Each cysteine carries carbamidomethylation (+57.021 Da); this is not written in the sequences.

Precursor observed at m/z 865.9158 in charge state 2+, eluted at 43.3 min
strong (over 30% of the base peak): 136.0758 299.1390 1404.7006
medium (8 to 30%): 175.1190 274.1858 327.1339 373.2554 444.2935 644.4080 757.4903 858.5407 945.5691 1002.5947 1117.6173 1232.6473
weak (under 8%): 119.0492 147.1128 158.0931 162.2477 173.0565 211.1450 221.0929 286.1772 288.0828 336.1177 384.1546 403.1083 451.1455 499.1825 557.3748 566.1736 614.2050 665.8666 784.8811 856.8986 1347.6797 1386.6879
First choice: YYGDDDGSTLSLAVVR [99%]
Elemental formula: C75H115N19O28
Calculated monoisotopic mass: 1729.8159 Da
Matched intensity: 97%
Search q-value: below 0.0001
Fragment ions:
* 136.08 = Imm-Y
* 158.09 = y1-17
* 173.06 = int(GD)
* 175.12 = y1
* 221.09 = int(YG)
* 274.19 = y2
* 288.08 = int(GDD)
* 299.14 = a2
* 327.13 = b2
* 336.12 = int(YGD)
* 373.26 = y3
* 384.15 = b3
* 403.11 = int(GDDD)
* 444.29 = y4
* 451.15 = int(YGDD)
* 499.18 = b4
* 557.37 = y5
* 614.21 = b5
* 644.41 = y6
* 757.49 = y7
* 858.54 = y8
* 945.57 = y9
* 1002.59 = y10
* 1117.62 = y11
* 1232.65 = y12
* 1347.68 = y13
* 1386.69 = y14-18
* 1404.70 = y14

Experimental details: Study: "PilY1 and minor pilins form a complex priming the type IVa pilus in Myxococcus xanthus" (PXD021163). Sample origin: Myxococcus xanthus DK 1622. Sample conditions: strain: DK1622 derivative. Protein digestion was performed with trypsin. These spectra were measured on Q Exactive.